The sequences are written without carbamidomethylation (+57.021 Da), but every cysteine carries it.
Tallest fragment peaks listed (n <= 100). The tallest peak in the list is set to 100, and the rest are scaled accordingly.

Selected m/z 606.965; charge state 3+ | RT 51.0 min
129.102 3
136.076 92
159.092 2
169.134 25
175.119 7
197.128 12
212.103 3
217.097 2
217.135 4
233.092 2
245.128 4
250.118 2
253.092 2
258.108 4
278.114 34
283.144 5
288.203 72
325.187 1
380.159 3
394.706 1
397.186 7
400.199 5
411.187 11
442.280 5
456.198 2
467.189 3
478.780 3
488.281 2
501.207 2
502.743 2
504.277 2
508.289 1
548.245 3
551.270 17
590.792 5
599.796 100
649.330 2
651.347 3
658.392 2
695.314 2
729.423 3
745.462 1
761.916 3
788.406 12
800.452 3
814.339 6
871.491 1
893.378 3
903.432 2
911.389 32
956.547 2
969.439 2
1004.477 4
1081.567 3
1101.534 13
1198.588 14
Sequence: GGYFPVPPTDHFTDLR
Confidence in the match: 99%
Close rivals: none
Monoisotopic mass: 1817.8737 Da; Matched intensity: 80%; From protein: Glutamine synthetase (glnA, Q0RFE4); Protein's organism: Frankia alni; Observed mass: 1817.873 Da
Fragment ions: 136.076 [Y immonium], 169.134 [internal PV-CO], 175.119 [y1], 197.128 [internal PV], 217.135 [internal FP-CO], 245.128 [internal FP], 250.118 [a3], 253.092 [internal DH], 278.114 [b3], 288.203 [y2], 394.706 [y6(2+)], 411.187 [internal PPTD], 501.207 [internal TDHF], 502.743 [y8(2+)], 504.277 [y4], 548.245 [internal PPTDH], 551.270 [y9(2+)], 590.792 [y10-H2O(2+)], 599.796 [y10(2+)], 649.330 [y11(2+)], 651.347 [y5], 695.314 [internal PPTDHF], 788.406 [y6], 903.432 [y7], 1004.477 [y8], 1101.534 [y9], 1198.588 [y10]

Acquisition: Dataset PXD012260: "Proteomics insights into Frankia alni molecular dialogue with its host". Sample from Frankia alni ACN14a. Conditions of this sample: strain: ACN14a. Protease for the digest: trypsin. The spectra were recorded on Q Exactive.